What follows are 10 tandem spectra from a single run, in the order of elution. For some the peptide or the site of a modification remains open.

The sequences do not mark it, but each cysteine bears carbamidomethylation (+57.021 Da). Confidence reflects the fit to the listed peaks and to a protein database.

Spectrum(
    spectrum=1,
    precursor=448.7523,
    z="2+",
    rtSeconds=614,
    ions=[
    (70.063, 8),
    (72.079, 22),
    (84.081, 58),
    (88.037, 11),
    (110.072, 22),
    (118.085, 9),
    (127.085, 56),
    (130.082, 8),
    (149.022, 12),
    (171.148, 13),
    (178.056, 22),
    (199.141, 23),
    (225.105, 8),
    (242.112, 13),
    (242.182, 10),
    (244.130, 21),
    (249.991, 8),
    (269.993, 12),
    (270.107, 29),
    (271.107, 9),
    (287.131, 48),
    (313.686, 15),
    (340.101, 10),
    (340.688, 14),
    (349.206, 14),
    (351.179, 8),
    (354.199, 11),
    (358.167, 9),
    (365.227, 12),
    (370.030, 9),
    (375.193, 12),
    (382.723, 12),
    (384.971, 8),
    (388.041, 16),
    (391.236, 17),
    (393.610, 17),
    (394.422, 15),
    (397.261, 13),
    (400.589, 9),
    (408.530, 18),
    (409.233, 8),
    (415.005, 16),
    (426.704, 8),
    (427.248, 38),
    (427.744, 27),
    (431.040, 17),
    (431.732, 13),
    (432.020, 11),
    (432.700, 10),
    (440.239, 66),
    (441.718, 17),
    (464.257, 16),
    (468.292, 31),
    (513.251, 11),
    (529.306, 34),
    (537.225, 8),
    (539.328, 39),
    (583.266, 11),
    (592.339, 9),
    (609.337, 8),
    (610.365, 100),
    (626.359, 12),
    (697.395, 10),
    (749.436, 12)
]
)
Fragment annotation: y4 = 468.29, y5 +A = 539.33, y6 +A = 610.37, y7^2+ +K[Carbamyl] = 391.24, b2 +DK[Carbamyl] = 287.13, b3 +A = 358.17, y7-NH3^2+ = 382.72, b2-NH3 = 270.11, b5-NH3^2+ = 242.11, prec-NH3^2+ = 440.24, imm(K-NH3) = 84.08, imm(H) = 110.07
Sequence: DK[Carbamyl]AAAHLK, probability 0.90
Precursor mass error: +2.8 ppm
Bonds covered: 4 of 7

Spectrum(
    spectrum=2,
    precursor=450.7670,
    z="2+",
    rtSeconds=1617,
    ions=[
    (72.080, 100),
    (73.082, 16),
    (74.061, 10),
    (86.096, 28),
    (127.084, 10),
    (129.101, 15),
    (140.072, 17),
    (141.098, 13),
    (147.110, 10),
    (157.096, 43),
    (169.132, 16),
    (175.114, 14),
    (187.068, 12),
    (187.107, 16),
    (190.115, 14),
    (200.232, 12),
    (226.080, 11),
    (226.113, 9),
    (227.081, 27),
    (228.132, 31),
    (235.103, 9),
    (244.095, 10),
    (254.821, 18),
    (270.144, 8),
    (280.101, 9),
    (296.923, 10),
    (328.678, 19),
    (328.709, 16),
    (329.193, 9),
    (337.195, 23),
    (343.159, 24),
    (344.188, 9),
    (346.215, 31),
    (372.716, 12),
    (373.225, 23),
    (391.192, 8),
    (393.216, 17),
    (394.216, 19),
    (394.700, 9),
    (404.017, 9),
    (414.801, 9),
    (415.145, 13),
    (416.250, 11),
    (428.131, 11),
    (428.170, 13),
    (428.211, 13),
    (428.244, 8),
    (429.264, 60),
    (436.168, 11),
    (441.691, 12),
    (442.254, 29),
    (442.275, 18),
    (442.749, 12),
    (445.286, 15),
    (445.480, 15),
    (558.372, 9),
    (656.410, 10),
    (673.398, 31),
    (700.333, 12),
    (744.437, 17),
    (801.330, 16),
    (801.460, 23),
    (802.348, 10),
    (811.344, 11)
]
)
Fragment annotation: y2 +K[Carbamyl]R = 346.22, y3 +V = 445.29, y4 +I = 558.37, y5 +D = 673.40, y5^2+ = 337.20, y6 +A = 744.44, y6^2+ = 372.72, y7 +G = 801.46, b2 +VG = 157.10, b3 +A = 228.13, b4 +D = 343.16, y2-NH3 = 329.19, a2 = 129.10, prec-NH3^2+ = 442.25, imm(V) = 72.08, imm(L/I) = 86.10, imm(V) iso1 = 73.08
Sequence: VGADIVK[Carbamyl]R, probability 0.90
Precursor mass error: +0.6 ppm
Bonds covered: 6 of 7

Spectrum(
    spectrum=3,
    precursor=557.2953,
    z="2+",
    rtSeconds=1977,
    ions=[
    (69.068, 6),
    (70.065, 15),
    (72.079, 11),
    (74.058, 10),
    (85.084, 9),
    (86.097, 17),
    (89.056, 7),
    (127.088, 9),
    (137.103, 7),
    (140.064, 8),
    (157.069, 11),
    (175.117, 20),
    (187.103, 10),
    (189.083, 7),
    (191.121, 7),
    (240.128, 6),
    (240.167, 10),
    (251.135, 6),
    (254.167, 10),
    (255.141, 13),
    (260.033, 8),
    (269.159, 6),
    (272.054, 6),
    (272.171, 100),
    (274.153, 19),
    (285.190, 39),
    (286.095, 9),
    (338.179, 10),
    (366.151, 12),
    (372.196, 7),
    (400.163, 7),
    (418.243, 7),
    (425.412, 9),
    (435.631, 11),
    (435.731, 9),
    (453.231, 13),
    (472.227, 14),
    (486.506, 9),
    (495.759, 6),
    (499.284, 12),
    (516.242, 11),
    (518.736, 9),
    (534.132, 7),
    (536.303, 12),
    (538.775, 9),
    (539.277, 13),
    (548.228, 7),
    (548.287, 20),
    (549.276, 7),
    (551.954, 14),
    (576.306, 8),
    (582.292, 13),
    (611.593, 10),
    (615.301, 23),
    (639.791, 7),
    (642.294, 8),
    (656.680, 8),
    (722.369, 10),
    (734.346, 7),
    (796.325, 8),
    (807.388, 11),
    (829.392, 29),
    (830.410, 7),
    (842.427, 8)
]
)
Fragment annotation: y1 +R = 175.12, y2 +P = 272.17, y4 +ED = 516.24, y5 +V = 615.30, y7 +DV = 829.39, b2 +IK[Carbamyl] = 285.19, b4 +DV = 499.28, b7 +VED = 842.43, y2-NH3 = 255.14, prec-H2O^2+ = 548.29, imm(P) = 70.07, imm(V) = 72.08, imm(L/I) = 86.10
Sequence: IK[Carbamyl]DVVEDPR, probability 0.80; or [Carbamyl]-IKDVVEDPR, probability 0.05
The site of the modification is ambiguous.

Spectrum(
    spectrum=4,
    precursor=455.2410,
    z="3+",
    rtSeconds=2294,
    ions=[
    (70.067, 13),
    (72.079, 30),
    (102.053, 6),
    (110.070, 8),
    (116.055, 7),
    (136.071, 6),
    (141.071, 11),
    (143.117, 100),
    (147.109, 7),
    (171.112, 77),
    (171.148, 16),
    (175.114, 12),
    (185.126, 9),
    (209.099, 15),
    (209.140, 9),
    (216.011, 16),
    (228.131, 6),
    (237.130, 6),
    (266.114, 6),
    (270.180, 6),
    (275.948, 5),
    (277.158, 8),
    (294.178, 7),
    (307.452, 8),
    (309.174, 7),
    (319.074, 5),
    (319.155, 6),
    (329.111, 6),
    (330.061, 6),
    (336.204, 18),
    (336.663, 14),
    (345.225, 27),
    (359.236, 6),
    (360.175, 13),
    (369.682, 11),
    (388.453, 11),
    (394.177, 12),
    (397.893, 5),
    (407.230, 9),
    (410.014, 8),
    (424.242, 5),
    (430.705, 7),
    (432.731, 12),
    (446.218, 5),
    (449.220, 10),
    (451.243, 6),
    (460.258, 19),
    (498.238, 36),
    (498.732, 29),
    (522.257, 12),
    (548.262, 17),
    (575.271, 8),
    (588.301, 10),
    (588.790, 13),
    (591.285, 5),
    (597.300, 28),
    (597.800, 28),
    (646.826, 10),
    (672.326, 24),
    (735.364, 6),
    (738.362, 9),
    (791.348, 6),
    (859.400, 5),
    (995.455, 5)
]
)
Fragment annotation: -
Sequence: not identified

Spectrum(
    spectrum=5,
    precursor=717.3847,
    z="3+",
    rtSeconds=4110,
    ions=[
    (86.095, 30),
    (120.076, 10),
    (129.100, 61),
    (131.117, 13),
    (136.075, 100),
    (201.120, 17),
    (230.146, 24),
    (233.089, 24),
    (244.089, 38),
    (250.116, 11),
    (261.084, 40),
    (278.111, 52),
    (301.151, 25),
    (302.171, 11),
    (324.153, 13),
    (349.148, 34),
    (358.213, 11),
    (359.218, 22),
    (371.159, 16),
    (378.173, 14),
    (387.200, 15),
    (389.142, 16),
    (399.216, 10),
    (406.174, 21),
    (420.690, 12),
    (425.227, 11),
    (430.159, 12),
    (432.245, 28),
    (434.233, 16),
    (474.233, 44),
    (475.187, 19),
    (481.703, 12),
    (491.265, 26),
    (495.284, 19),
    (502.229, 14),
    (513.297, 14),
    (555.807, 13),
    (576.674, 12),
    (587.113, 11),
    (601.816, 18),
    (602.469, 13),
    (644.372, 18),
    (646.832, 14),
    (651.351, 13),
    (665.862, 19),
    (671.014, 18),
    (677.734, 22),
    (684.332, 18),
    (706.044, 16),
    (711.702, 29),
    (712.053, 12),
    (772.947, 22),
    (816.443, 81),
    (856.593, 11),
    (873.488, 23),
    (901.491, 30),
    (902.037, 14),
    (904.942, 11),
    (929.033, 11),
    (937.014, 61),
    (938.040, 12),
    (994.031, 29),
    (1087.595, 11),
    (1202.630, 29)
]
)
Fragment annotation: y4 = 432.25, y12 = 1202.63, y12^2+ = 601.82, y16^2+ = 816.44, y18^2+ +GI = 901.49, y19^2+ +A = 937.01, y20^2+ +N = 994.03, b2 +YN = 278.11, b3 +A = 349.15, b4 +G = 406.17, y1-H2O = 129.10, y3-H2O = 301.15, b2-NH3 = 261.08, b4-NH3 = 389.14, b5-NH3 = 502.23, a2 = 250.12, a4 = 378.17, prec-NH3^3+ = 711.70, imm(L/I) = 86.10, imm(Y) = 136.08
Sequence: YNAGISVTK[Methyl]PDSSASIILGDK, probability 0.25; or other, probability 0.75

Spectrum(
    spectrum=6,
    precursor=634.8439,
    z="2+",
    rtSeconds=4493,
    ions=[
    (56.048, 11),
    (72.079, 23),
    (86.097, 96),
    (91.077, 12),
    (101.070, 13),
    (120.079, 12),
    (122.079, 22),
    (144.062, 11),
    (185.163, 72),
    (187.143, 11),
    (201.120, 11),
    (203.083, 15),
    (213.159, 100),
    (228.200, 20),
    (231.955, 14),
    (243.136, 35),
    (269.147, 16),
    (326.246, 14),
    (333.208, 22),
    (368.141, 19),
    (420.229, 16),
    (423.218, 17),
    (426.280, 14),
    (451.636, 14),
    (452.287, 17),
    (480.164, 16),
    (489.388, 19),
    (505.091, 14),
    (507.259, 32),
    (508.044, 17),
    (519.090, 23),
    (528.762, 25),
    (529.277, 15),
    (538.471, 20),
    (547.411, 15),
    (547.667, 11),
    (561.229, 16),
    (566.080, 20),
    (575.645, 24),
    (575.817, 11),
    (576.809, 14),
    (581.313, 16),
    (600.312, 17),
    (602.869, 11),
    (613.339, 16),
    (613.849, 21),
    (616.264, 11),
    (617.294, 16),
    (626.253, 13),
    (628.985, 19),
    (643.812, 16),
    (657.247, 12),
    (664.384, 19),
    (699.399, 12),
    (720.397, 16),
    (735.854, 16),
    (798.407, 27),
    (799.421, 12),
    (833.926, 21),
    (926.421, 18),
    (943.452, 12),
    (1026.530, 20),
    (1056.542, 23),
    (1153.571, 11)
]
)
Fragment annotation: -
Sequence: no confident match

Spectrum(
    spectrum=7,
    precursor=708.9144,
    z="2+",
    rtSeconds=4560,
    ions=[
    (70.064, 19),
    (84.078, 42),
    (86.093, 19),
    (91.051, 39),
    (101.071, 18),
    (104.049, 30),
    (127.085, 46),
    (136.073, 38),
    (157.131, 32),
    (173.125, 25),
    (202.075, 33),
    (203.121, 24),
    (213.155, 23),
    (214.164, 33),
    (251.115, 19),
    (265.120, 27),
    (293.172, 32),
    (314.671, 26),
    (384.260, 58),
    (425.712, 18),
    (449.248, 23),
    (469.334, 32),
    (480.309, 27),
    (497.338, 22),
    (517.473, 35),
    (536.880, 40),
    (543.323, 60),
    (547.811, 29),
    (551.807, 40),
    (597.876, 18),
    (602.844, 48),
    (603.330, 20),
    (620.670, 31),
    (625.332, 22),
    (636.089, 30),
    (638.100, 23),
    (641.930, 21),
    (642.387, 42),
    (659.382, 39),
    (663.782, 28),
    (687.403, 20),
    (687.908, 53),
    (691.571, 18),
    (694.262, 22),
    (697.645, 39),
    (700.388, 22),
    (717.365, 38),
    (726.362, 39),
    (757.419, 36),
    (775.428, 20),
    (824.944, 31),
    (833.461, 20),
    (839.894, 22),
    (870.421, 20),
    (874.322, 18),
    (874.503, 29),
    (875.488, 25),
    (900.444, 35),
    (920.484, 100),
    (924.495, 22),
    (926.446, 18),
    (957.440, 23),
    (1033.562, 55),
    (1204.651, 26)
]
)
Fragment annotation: -
Sequence: not identified

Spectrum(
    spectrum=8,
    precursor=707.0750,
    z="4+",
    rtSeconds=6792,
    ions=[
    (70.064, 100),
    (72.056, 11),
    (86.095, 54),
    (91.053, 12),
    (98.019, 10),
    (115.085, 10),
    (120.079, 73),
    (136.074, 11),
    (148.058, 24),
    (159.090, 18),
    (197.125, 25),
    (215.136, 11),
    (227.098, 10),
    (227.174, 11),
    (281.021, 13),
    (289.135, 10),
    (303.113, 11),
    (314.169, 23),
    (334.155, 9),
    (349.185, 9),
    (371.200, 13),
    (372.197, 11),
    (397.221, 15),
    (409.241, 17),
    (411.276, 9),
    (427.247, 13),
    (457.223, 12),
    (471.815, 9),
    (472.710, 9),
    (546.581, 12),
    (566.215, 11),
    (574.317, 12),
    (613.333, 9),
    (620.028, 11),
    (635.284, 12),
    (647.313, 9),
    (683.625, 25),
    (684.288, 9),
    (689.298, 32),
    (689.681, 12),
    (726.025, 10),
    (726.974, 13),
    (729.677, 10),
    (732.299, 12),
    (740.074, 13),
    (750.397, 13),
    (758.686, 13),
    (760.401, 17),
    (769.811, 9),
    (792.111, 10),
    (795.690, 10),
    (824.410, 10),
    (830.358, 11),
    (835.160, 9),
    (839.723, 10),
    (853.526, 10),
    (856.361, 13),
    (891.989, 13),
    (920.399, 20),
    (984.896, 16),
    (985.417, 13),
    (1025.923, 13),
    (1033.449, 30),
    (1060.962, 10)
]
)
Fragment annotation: y15^2+ = 920.40, y17^2+ +PE = 1033.45, b3 +EIA = 314.17, b4 +L = 427.25, b5 +W = 613.33, b6 +F = 760.40, b4-H2O = 409.24, a2 = 215.14, int PWI = 397.22, imm(P) = 70.06, imm(L/I) = 86.10, imm(F) = 120.08, imm(Y) = 136.07, imm(W) = 159.09
Sequence: EIALWFPEGTVNWQSNAHPWIYE with a potassium ion in place of a proton (+37.956 Da) (unlocalised), probability 0.30; or other, probability 0.70

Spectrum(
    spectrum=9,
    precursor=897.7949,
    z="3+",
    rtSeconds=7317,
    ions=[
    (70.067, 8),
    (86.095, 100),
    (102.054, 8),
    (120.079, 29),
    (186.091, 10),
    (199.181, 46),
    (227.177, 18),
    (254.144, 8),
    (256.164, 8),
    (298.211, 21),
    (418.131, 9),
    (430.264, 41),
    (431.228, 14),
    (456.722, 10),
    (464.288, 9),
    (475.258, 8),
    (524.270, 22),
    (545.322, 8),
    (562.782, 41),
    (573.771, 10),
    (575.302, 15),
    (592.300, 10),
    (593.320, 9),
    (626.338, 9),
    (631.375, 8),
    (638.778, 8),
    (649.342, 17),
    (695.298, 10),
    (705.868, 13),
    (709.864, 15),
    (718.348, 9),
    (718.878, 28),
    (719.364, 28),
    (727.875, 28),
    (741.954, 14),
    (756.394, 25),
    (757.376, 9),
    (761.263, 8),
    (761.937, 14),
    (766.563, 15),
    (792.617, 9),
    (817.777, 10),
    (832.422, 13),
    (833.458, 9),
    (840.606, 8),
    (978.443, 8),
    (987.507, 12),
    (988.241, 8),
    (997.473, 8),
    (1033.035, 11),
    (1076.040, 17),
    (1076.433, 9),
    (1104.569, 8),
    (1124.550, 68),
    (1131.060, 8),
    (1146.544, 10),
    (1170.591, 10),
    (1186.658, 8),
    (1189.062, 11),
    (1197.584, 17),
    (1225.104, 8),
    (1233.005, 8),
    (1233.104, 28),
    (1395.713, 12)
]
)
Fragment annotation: y4 = 430.26, y7 +PND = 756.39, y11 = 1124.55, y11^2+ = 562.78, y14 +ASL = 1395.71, y23^2+ = 1197.58, y24^2+ +A = 1233.10, b2 +LL = 227.18, b3 +A = 298.21, y23-NH3^2+ = 1189.06, a2 = 199.18, imm(P) = 70.07, imm(L/I) = 86.10, imm(F) = 120.08
Sequence: LLADQSFVSSILASLPGVDPNDPSVK plus a sodium ion in place of a proton (+21.982 Da), site not determined, probability 0.40; or other, probability 0.60

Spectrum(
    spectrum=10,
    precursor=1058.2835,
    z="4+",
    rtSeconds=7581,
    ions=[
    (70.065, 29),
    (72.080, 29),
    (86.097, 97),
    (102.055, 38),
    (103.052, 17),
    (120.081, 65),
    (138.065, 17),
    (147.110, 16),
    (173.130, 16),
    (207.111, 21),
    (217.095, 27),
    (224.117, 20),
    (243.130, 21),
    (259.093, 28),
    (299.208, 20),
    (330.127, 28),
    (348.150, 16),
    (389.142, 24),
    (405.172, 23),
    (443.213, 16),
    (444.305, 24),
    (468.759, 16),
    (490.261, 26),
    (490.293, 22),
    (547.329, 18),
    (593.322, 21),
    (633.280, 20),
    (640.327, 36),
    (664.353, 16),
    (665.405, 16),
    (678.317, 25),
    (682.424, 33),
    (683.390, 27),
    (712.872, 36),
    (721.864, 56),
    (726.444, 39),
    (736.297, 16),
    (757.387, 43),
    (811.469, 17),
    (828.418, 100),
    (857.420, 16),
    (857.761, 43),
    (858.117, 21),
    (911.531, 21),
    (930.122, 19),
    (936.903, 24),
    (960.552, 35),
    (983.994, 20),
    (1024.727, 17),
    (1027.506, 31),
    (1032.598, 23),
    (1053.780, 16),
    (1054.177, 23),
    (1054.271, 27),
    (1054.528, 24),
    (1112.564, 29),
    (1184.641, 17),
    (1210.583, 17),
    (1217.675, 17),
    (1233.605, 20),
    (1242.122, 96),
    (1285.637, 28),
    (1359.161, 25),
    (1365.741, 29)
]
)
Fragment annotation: y1 +K = 147.11, y8 = 726.44, y10 +PH = 960.55, y12 +WA = 1217.68, y23^2+ = 1242.12, y23^3+ = 828.42, y24^2+ +S = 1285.64, y24^3+ = 857.42, y25^2+ +F = 1359.16, y26^3+ +A = 930.12, b6 = 682.42, b8 +QT = 911.53, b10 +CL = 1184.64, b12^2+ +EE = 721.86, b13^2+ +A = 757.39, y23-NH3^2+ = 1233.61, b6-NH3 = 665.41, b9-NH3 = 1054.53, b12-H2O^2+ = 712.87, prec-H2O^4+ = 1053.78, int LE = 243.13, int EE = 259.09, int EEA = 330.13, int SDW = 389.14, int SPYG = 405.17, int LEEA = 443.21, int PYGISD = 633.28, imm(P) = 70.07, imm(V) = 72.08, imm(L/I) = 86.10, imm(E) = 102.06, imm(F) = 120.08, y24^3+ iso1 = 857.76
Sequence: LIGK[Carbamyl]NIQTCLEEAFSPYGISDWNSVFWAPHPGGAAIIK, probability 0.25; or [Carbamyl]-LIGKNIQTCLEEAFSPYGISDWNSVFWAPHPGGAAIIK, probability 0.10; or other, probability 0.65
The site of the modification is ambiguous.

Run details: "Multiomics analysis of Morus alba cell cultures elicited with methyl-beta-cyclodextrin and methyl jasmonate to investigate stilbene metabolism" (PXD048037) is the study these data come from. Source species: Morus alba. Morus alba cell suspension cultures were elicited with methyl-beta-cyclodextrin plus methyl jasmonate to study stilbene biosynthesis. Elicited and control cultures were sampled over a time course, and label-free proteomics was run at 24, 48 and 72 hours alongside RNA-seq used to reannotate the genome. Conditions of this sample: material: suspension culture cells; extract: total protein, phenol extraction, tryptic digest. The proteins had been digested by trypsin. Fragmentation was carried out by CID, with 6550 iFunnel Q-TOF LC/MS as the instrument.